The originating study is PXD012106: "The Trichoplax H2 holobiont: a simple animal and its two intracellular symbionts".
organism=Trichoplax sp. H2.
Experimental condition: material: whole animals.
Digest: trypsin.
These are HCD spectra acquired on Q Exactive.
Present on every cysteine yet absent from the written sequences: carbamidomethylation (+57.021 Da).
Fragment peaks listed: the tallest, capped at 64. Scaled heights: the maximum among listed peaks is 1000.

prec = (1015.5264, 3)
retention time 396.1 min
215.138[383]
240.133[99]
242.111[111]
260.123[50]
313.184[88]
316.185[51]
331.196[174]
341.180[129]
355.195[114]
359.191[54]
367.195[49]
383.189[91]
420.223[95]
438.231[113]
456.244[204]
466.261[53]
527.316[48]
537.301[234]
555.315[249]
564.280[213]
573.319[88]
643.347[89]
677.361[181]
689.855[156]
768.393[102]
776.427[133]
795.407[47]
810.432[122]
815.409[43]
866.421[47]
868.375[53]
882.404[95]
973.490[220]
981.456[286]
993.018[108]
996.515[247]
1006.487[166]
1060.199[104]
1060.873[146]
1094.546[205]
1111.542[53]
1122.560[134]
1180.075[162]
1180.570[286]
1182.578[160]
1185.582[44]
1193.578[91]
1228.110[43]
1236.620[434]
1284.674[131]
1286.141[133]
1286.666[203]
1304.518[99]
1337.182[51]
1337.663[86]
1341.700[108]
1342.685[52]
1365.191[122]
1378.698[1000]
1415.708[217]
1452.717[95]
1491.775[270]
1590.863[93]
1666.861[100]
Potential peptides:
- TLTGTVIDSGDGVTHVIPVADGYVIGSCIK (0.99)
Modified residues: only the fixed ones; Formula: C133H218N34O45S; Theoretical neutral mass: 3043.5536 Da; Explained intensity: 62%; Cleavages seen: 17 of 29; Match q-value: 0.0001; Protein match: Actin-related protein 3 (TRIADDRAFT_22766, B3RR76)
Labelled peaks:
215.138  b2
242.111  internal TGT-18
260.123  internal TGT
316.185  b3
355.195  b4-18
359.191  internal TGTV
383.189  internal PVAD
420.223  y3
456.244  b5-18
555.315  b6-18
564.280  y5
573.319  b6
677.361  y6
689.855  y13^2+
768.393  b16-18^2+
776.427  y7
993.018  y19^2+
996.515  y9
1111.542  y10
1122.560  y22^2+
1180.075  y23^2+
1180.570  y23^2+ M+1
1182.578  y11
1228.110  y24-17^2+
1236.620  y24^2+
1286.141  y25^2+
1365.191  y27^2+
1378.698  y13
1415.708  y28^2+
1491.775  y14
1590.863  y15
1666.861  b17